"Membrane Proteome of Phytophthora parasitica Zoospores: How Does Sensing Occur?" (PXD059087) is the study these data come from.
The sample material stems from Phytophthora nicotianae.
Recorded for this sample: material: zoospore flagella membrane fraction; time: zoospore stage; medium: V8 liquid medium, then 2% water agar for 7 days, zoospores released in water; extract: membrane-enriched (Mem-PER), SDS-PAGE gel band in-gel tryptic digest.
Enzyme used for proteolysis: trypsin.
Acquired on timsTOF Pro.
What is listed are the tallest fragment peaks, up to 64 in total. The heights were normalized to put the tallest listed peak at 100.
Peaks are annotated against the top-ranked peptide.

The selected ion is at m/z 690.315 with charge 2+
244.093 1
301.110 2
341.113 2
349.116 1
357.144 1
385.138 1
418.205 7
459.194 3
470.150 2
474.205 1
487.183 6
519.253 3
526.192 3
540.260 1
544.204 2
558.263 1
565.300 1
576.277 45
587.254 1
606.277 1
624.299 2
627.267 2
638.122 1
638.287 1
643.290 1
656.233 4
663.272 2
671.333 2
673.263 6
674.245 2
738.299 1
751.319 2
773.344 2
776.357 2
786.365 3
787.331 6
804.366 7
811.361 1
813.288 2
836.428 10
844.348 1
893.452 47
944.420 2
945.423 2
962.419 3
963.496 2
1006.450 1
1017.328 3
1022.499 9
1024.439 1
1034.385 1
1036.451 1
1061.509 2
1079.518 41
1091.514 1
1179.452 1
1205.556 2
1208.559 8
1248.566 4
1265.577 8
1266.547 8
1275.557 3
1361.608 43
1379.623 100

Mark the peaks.
mz,ion
418.205,y4
519.253,y5
576.277,y6
836.428,y8
893.452,y9
1022.499,y10
1079.518,y11
540.260,y11^2
1208.559,y12
1265.577,y13
301.110,b3
487.183,b5
544.204,b6
804.366,b8
962.419,b10
558.263,y6-H2O
1061.509,y11-H2O
1248.566,y13-NH3
341.113,b4-NH3
470.150,b5-NH3
526.192,b6-H2O
673.263,b7-H2O
674.245,b7-NH3
787.331,b8-NH3
844.348,b9-NH3
944.420,b10-H2O
776.357,a8
1379.623,p
244.093,int GEG
945.423,b10-H2O+i

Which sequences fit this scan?
NGEGEGFLGTGADR - secure

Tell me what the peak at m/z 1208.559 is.
The ion observed at m/z 1208.559 is y12. It represents the last 12 residues (EGEGFLGTGADR), charge 1+.

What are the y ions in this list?
y4, y5, y6, y8, y9, y10, y11, y12 and y13.